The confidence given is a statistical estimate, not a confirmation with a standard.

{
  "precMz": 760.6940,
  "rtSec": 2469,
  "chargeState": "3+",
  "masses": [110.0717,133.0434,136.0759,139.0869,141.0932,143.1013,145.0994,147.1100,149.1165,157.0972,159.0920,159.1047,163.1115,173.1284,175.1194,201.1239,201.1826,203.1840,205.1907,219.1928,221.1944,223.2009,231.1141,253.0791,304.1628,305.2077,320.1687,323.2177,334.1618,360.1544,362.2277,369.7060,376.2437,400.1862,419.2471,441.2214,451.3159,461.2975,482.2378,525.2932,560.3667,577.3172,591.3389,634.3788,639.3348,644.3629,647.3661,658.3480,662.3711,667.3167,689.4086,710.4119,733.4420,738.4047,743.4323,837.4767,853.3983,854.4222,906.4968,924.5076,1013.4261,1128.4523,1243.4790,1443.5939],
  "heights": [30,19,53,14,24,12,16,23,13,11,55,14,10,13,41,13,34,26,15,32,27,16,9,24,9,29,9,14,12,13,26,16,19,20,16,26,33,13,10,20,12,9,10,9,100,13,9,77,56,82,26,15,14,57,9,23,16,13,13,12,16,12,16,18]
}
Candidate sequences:
1) [iTRAQ8plex]-GYNVVSLDDC[Carbamidomethyl]WPEHER: 99%
Modified residues: an iTRAQ 8-plex tag on the N-terminus and carbamidomethylation on C10
Molecular formula: C92[13C]7H146N27[15N]O32S
Mass error: +0.8 ppm
Share of listed intensity explained: 48%
Bond coverage: 14 of 15
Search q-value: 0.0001
From protein: Alpha-galactosidase (C7M84_008819, A0A3R7M4M2)
Residues: 182-197
Precursor neutral mass: 2279.060 Da
Cleavage: one end was not made by the enzyme
Order not shown by the fragments: P12-E13
Interpreted peaks: b3 (639.3348), y5 (667.3167), b4 (738.4047), W immonium (159.0920), Y immonium (136.0759), y1 (175.1194), H immonium (110.0717), y3 (441.2214), b1 (362.2277), b5 (837.4767), b2 (525.2932), C(cam) immonium (133.0434), y11 (1443.5939), y9 (1243.4790), y6 (853.3983), y7 (1013.4261), a4 (710.4119), internal SL-28 (173.1284), b6-18 (906.4968), internal SL (201.1239), y5(2+) (334.1618), y8 (1128.4523), b6 (924.5076), y2 (304.1628)

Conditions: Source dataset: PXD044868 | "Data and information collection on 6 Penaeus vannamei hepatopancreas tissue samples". This sample is of Penaeus vannamei origin. The sample: material: hepatopancreas; treatment: white spot syndrome virus infection; time: 12 h post infection. Peptides were produced with trypsin as the protease. Acquisition instrument: Q Exactive HF.